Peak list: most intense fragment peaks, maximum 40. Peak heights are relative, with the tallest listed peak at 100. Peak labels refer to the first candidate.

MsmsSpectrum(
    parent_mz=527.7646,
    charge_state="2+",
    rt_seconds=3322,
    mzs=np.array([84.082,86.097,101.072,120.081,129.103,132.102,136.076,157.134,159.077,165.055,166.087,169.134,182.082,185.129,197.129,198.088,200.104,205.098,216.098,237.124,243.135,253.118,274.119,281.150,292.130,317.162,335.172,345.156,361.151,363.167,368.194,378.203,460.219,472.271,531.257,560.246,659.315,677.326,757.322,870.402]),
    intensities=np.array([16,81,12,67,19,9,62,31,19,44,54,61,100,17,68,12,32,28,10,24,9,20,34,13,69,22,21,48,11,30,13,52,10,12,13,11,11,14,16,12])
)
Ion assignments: y1+ 182.082 | imm(Y) 136.076 | y3+ 378.203 | b3-H2O+ 345.156 | b2+ 200.104 | b3+ 363.167 | a3+ 335.172 | b6+ 677.326 | y2+ 281.150 | imm(Q) 101.072 | b6-H2O+ 659.315 | b5-H2O+ 560.246
Top candidate: AQYQSVPVY
Confidence in the match: near certain
Close rivals: -
PTMs: none | Formula: C49H71N11O15 | Precursor mass error: +1.5 ppm | Explained intensity: 34% | Cleavages seen: 5 of 8 | Organism: Homo sapiens | Residues whose order the peaks leave open: A1-Q2, Q4-V6

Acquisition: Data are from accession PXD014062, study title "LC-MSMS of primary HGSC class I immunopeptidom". The sample analysed here came from Homo sapiens. Digestion protocol: none (no protease). Data were collected on Q Exactive HF.